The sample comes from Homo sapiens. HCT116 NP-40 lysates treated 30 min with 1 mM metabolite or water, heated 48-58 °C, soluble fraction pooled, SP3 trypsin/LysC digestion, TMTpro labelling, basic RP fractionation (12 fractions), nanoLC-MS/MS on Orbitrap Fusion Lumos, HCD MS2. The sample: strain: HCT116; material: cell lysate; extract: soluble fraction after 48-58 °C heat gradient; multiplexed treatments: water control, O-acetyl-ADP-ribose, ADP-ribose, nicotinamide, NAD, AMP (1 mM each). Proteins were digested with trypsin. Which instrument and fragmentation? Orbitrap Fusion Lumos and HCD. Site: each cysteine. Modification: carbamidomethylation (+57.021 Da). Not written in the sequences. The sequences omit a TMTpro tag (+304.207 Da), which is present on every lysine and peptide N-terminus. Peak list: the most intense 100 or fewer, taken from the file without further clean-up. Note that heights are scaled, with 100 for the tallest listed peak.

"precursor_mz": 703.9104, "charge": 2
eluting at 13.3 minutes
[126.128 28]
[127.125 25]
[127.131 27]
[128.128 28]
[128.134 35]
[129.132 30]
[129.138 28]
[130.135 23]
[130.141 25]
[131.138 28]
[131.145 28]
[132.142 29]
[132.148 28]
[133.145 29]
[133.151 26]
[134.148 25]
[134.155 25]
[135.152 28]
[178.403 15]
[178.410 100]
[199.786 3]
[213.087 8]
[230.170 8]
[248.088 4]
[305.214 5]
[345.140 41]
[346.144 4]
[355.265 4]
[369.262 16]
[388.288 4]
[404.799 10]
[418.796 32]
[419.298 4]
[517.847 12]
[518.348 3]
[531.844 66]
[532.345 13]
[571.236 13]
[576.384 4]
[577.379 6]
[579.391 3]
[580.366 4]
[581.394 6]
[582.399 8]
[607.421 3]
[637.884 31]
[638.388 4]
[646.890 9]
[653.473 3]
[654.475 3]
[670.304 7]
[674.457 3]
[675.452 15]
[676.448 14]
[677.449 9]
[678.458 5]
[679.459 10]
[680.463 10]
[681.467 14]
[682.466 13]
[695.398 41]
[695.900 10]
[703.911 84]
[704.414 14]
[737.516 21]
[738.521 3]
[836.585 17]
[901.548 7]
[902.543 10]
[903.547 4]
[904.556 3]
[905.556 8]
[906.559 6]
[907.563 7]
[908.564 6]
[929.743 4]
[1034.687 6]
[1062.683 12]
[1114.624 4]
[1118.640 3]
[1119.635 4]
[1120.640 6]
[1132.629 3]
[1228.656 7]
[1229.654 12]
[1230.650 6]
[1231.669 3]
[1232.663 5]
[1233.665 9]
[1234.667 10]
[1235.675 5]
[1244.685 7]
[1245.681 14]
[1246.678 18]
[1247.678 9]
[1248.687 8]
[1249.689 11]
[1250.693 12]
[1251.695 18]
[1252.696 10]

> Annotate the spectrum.
126.128,tag reporter
127.125,tag reporter
127.131,tag reporter
128.128,tag reporter
128.134,tag reporter
129.132,tag reporter
129.138,tag reporter
130.135,tag reporter
130.141,tag reporter
131.138,tag reporter
131.145,tag reporter
132.142,tag reporter
132.148,tag reporter
133.145,tag reporter
133.151,tag reporter
134.148,tag reporter
134.155,tag reporter
135.152,tag reporter
248.088,y2
305.214,tag ion
345.140,y3
346.144,y3 13C
531.844,b4(2+)
532.345,b4(2+) 13C
571.236,y5
580.366,b5(2+)
637.884,b6(2+)
638.388,b6(2+) 13C
670.304,y6
695.398,parent-17(2+)
695.900,parent-17(2+) 13C
703.911,parent(2+)
704.414,parent(2+) 13C
737.516,b1
738.521,b1 13C
836.585,b2
1034.687,a4
1062.683,b4

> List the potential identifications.
KVPEPDN [85%]

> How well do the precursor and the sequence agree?
The mass error is 0.0 ppm, as the calculated m/z is 703.9104.

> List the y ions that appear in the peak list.
y2, y3, y5 and y6.

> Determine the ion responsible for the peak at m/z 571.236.
m/z 571.236 represents y5, namely the last 5 residues (PEPDN), charge 1+.

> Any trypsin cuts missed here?
No cut occurred after K1, so the count is 1.